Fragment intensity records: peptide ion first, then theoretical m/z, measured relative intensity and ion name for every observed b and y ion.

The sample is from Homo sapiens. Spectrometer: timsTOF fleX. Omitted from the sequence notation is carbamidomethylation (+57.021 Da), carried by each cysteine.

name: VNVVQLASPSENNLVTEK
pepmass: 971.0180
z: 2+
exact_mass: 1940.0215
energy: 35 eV
mz_array: [313.1870,377.2031,412.2554,476.2715,540.3140,589.3555,653.3981,703.3985,724.4352,811.4672,946.4840,1130.5688,1217.6008,1288.6379,1352.6804,1401.7220]
intensity_array: [4687,5937,5497,3813,3437,1750,1750,4499,9999,4062,2563,2500,5561,2937,1250,3437]
ion: ["b3+","y3+","b4+","y4+","b5+","y5+","b6+","y6+","b7+","b8+","y8+","y10+","y11+","y12+","b13+","y13+"]

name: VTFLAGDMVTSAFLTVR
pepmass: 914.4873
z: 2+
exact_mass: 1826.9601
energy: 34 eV
mz_array: [635.3875,704.3614,835.4019,894.5043,1124.6133,1193.5870,1296.6616]
intensity_array: [3867,4267,9999,7734,6933,1200,4799]
ion: ["y5+","b7+","b8+","y8+","y10+","b12+","y12+"]

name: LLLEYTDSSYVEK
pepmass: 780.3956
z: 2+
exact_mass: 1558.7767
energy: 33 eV
mz_array: [340.2595,375.2238,469.3021,632.3654,712.3512,733.4131,827.3781,928.4258,1091.4891,1220.5317,1333.6158]
intensity_array: [6625,9999,1445,5903,3735,3374,9999,4338,2289,3252,4577]
ion: ["b3+","y3+","b4+","b5+","y6+","b6+","y7+","y8+","y9+","y10+","y11+"]

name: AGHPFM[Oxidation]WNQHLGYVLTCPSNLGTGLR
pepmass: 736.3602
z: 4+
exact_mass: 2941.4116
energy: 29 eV
mz_array: [266.1248,345.2245,446.2722,457.7563,479.2054,503.2936,537.7717,588.2955,616.3777,668.3062,696.8170,730.4206,778.3486,817.4526,827.8828,884.4249,914.5054,934.9487,957.4036,993.5149,1014.9640,1074.5360]
intensity_array: [3935,2712,3032,3989,5639,4575,9999,4946,1329,4946,4841,4467,4680,2873,5956,5903,8139,2021,3669,2820,6650,532]
ion: ["b3+","y3+","y4+","y9++","b8++","y5+","y10++","y11++","y6+","b11++","b12++","y7+","b13++","y8+","b14++","b15++","y9+","b16++","b8+","y18++","b17++","y10+"]

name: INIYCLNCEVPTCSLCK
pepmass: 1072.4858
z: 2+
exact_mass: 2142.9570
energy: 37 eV
mz_array: [341.2183,420.2275,664.3123,768.3379,777.3964,865.3906,891.4393,964.4590,1051.4700,1180.5126,1253.5323,1279.5809,1367.5752]
intensity_array: [3252,4819,3855,9999,4938,7592,8915,3252,5541,2289,3012,7109,5903]
ion: ["b3+","y3+","b5+","y6+","b6+","y7+","b7+","y8+","b8+","b9+","y10+","b10+","y11+"]

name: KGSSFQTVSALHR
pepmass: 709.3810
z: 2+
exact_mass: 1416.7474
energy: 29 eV
mz_array: [425.2619,922.4629,1058.5741,1145.6062,1289.6597]
intensity_array: [9467,7333,1200,7997,9999]
ion: ["y3+","b9+","y9+","y10+","y12+"]

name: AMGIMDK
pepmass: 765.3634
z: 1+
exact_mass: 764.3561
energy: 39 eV
mz_array: [260.1064,373.1904,393.1802,506.2643,694.3262]
intensity_array: [9999,6928,6928,7128,4455]
ion: ["b3+","b4+","y3+","y4+","y6+"]

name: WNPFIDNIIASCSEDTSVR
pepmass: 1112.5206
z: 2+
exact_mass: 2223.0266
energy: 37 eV
mz_array: [545.2507,706.3366,793.3687,1040.4313,1113.5728,1184.6099,1451.6794,1647.7472]
intensity_array: [5493,8900,2746,9999,6811,4284,4943,3076]
ion: ["b4+","y6+","y7+","y9+","b9+","b10+","y13+","b14+"]